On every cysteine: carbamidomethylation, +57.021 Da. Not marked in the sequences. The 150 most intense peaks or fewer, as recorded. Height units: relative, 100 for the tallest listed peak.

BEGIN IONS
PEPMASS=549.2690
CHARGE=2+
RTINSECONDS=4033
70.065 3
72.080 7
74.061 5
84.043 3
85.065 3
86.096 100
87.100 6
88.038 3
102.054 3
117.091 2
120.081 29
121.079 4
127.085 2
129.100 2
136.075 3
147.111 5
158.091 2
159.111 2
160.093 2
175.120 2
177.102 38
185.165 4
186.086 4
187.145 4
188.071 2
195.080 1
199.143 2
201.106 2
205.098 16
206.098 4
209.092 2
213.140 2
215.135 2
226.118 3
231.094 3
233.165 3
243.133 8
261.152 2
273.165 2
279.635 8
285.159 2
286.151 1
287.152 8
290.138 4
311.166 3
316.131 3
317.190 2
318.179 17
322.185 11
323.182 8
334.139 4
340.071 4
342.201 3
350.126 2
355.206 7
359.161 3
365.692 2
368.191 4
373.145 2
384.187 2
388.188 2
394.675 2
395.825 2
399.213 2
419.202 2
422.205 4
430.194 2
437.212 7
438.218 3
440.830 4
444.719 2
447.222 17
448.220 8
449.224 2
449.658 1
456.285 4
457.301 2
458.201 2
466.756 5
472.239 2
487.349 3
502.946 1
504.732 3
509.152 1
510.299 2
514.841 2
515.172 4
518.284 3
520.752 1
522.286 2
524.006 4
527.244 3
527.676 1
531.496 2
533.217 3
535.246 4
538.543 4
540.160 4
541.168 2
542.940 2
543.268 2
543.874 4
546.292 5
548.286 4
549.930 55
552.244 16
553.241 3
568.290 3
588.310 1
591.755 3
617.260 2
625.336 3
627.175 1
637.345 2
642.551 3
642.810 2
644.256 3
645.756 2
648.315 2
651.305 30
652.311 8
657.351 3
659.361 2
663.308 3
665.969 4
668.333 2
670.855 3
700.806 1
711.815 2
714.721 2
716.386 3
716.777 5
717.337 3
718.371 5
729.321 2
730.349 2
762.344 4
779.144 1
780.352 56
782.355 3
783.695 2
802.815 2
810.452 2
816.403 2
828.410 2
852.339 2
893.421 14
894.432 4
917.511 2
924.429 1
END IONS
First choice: GFIEVDDFR - 99%
PTMs: none; Error: +4.1 ppm; Cleavages seen: 8 of 8; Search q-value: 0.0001; Protein match: Dihydrolipoyl dehydrogenase (pdhD, I3R8Q9); Protein positions: 298-306; Measured neutral mass: 1096.523 Da; Order not shown by the fragments: none
Labelled peaks: 86.10: immonium L/I, 780.35: y6, 177.10: a2, 651.31: y5, 120.08: immonium F, 318.18: b3, 447.22: b4, 205.10: b2, 552.24: y4, 893.42: y7, 322.19: y2, 243.13: int. IE, 652.31: y5 M+1, 72.08: immonium V, 437.21: y3, 87.10: immonium L/I M+1, 546.29: b5, 762.34: y6-H2O, 894.43: y7 M+1, 88.04: immonium D, 438.22: y3 M+1, 342.20: int. IEV, 102.05: immonium E, 84.04: immonium E-H2O, 158.09: y1-NH3, 175.12: y1, 419.20: y3-H2O, 520.75: y8^2

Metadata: The origin of the sample is Haloferax mediterranei ATCC 33500. Recorded for this sample: strain: R-4 (ATCC 33500); material: membrane fraction (detergent micelles); genotype: wild type; treatment: anaerobic with 50 mM nitrate (denitrifying); time: 6 days anaerobic incubation; medium: 20% salt water with 0.5% yeast extract; extract: Triton X-100 solubilised membrane proteins; method: reversed-phase peptide LC, positive ESI QTOF, Auto MS/MS. The digest was prepared with trypsin. Peptide fragmentation: CID.